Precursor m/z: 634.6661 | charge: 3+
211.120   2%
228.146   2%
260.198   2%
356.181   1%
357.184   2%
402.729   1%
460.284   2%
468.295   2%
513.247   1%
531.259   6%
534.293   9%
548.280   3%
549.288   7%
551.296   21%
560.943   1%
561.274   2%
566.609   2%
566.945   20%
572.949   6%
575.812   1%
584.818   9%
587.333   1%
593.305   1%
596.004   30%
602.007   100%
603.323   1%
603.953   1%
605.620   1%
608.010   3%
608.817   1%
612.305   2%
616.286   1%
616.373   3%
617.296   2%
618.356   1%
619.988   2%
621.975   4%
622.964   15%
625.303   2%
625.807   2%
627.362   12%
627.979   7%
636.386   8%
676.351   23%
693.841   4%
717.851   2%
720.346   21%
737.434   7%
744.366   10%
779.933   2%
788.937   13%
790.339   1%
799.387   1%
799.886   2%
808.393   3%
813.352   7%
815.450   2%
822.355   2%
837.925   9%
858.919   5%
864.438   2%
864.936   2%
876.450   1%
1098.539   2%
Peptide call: ARPPEPRPPS[Phospho]TPAPPVR, 85%
Calculated mass: 1900.9673 Da | Share of listed intensity explained: 54% | Cleavages seen: 7 of 16 | Residues the ladder does not order: A1-R2, P3-E5, P6-R7, P8-S10, P12-A13, P14-V16
Annotated peaks: b2-NH3 (211.120) | b2 (228.146) | b7++ (402.729) | y4 (468.295) | b10-H3PO4++ (534.293) | b5 (551.296) | b11-H3PO4++ (584.818) | precursor-H3PO4+++ (602.007) | y12-H3PO4++ (627.362) | y6 (636.386) | y12++ (676.351) | b13++ (717.851) | y7 (737.434) | y15-H3PO4++ (788.937) | b16-H3PO4++ (815.450) | y15++ (837.925) | b16++ (864.438) | b16++ isotope (864.936) | y10 (1098.539)

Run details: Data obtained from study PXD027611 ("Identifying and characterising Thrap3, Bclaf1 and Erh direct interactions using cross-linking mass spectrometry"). The origin of the sample is Mus musculus. Recorded for this sample: strain: mouse embryonic stem cells; material: nuclear extract; treatment: DSSO cross-linking; extract: anti-ARID1A immunoprecipitation, high-pH reversed-phase fractionated. The peptides come from proteins digested with trypsin. The measurements used Orbitrap Fusion Lumos as the mass spectrometer and CID for fragmentation.